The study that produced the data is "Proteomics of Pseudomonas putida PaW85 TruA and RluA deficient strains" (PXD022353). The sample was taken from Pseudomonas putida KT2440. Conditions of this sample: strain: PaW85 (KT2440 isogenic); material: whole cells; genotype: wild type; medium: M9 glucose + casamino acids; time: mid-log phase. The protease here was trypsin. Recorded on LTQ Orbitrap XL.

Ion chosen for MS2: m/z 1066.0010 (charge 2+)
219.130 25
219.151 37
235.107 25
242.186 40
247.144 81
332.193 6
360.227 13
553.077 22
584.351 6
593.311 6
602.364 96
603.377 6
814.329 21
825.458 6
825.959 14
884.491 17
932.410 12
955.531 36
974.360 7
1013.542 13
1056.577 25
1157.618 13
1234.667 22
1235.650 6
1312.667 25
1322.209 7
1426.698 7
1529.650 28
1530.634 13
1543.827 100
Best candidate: FVIKNPNAATTC[Carbamidomethyl]GC[Carbamidomethyl]GSSFSI (prob. 90%)
Calculated monoisotopic mass: 2129.9874 Da
Error: +0.0 ppm
Matched intensity: 64%
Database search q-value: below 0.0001
Protein: Iron-sulfur cluster insertion protein ErpA (erpA, Q88QQ5)
Measured neutral mass: 2129.987 Da
Order not shown by the fragments: F1-V2, K4-N5, P6-A8, G13-F18, S19-I20
Peak identities: 602.364 b5; 247.144 b2; 242.186 int IK; 219.151 a2; 955.531 b9; 1529.650 y15; 235.107 int SF; 1056.577 b10; 219.130 y2; 814.329 y8; 884.491 b8; 360.227 b3; 1157.618 b11; 974.360 y9; 584.351 b5-H2O